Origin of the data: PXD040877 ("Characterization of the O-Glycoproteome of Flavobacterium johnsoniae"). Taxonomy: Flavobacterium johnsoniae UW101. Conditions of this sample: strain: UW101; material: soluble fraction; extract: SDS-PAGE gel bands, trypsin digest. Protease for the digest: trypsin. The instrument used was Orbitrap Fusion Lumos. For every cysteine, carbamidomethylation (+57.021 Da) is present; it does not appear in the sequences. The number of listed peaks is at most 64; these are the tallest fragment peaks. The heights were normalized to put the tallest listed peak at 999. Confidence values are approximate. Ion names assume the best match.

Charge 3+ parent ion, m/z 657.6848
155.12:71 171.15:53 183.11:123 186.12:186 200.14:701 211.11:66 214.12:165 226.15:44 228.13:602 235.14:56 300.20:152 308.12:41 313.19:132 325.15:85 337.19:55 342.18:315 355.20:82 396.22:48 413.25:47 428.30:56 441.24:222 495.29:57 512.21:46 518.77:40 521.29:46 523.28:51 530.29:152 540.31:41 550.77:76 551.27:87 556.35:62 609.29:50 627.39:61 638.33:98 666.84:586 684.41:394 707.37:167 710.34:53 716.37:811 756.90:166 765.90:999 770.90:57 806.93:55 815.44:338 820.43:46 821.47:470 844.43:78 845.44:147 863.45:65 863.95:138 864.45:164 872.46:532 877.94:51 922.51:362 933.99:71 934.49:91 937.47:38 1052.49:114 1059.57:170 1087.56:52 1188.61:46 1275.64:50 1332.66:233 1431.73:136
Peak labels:
- y1-NH3, 186.12
- a2, 200.14
- b2-NH3, 211.11
- internal NV, 214.12
- internal KP, 226.15
- b2, 228.13
- y2, 300.20
- internal NVV, 313.19
- b3-NH3, 325.15
- b3, 342.18
- a4, 413.25
- y3, 428.30
- b4, 441.24
- y9-H2O²⁺, 521.29
- b5-NH3, 523.28
- y9²⁺, 530.29
- b5, 540.31
- y4, 556.35
- y5, 627.39
- y11²⁺, 638.33
- y12²⁺, 666.84
- y6, 684.41
- y13-H2O²⁺, 707.37
- y13²⁺, 716.37
- y14-H2O²⁺, 756.90
- y14²⁺, 765.90
- y15²⁺, 815.44
- y7, 821.47
- y16-H2O²⁺, 863.45
- y16-NH3²⁺, 863.95
- y16-NH3²⁺ isotope, 864.45
- y16²⁺, 872.46
- y8, 922.51
- y9, 1059.57
- y10, 1188.61
- y11, 1275.64
- y12, 1332.66
- y13, 1431.73
Match: NLNVVVGSEHTHGAQKPR[Dimethyl]
Confidence: very likely
Mass error: -6.1 ppm | Share of listed intensity explained: 84% | Protein's organism: Flavobacterium johnsoniae | Order not shown by the fragments: N1-L2, P17-R18